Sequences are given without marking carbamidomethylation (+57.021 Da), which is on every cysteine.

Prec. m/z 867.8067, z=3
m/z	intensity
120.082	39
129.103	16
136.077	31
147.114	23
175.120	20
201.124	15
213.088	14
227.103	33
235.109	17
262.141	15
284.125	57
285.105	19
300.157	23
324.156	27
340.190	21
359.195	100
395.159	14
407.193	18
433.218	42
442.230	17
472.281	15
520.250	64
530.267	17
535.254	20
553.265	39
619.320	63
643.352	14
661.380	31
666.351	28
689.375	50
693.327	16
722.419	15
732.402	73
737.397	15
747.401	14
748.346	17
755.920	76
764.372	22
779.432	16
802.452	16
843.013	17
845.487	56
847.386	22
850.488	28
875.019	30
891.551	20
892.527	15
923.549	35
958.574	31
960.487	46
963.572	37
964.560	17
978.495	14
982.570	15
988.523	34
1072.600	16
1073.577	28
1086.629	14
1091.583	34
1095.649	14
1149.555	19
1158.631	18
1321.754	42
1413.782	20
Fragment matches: imm. F 120.082, imm. Y 136.077, y1 175.120, PPE internal 324.156, AYAT internal 407.193, y4 433.218, y5 520.250, PDFVA internal 530.267, PPETQ internal 553.265, y6 619.320, b6 643.352, PPETQL internal 666.351, PDFVAY internal 693.327, y7 732.402, y14-NH3²⁺ 747.401, y14²⁺ 755.920, y8 845.487, y9 958.574, b9-H2O 960.487, b9 978.495, b10-H2O 1073.577, y10 1086.629, b10 1091.583, y13 1413.782
Peptide: IPDFVAYATLPPETQLILVSGSNR (99%)
Error: +5.1 ppm | Share of listed intensity explained: 46% | Backbone bonds with an ion: 12 of 23 | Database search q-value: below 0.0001 | Order not fixed by the main ion series: I1-A6, Y7-T9, P12-T14, G21-N23

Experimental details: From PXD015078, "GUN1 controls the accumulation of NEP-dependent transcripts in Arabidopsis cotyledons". Species of origin: Arabidopsis thaliana. Sample conditions: strain: Col-0; genotype: wild type; material: seedlings (cotyledons); treatment: lincomycin; time: 6 days after sowing; extract: soluble protein fraction. Enzymatic digestion was performed using trypsin. Note that the instrument was Q Exactive.